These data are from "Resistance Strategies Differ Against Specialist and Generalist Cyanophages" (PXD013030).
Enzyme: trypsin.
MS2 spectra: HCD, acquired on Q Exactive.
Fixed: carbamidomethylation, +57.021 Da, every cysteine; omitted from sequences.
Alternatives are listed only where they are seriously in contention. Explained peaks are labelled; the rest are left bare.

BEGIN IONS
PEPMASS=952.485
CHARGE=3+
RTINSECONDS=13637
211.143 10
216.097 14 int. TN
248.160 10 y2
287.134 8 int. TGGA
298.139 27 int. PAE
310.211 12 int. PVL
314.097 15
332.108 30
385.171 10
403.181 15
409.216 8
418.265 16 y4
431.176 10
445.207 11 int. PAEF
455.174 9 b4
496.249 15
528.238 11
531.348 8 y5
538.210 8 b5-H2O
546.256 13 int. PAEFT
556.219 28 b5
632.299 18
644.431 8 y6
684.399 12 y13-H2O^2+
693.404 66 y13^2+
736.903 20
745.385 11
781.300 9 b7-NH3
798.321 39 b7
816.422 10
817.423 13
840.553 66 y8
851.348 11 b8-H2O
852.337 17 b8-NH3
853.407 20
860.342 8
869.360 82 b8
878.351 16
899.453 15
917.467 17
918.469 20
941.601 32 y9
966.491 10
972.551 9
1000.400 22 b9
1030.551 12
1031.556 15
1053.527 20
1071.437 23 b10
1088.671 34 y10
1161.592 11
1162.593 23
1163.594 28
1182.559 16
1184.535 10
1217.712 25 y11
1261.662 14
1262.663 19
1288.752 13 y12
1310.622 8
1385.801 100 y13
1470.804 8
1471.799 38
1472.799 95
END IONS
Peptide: [Gln->pyro-Glu]-QVEDTNQAMAITGGAPAEFTPVLLGITK
Confidence: 0.99
Formula: C126H203N31O42S
Calculated monoisotopic mass: 2854.4423 Da
Precursor neutral mass: 2854.433 Da
Residues the ladder does not order: Q1-D4, N6-Q7, I11-A15, P21-V22, G25-I26, T27-K28
Likely co-fragmented peptide: ESDVPIVMLTALGDVADR (2+, m/z 950.99): 332.108 = b3, 431.176 = b4, 632.299 = y6, 745.385 = y7, 816.422 = y8, 917.467 = y9, 1030.551 = y10, 1161.592 = y11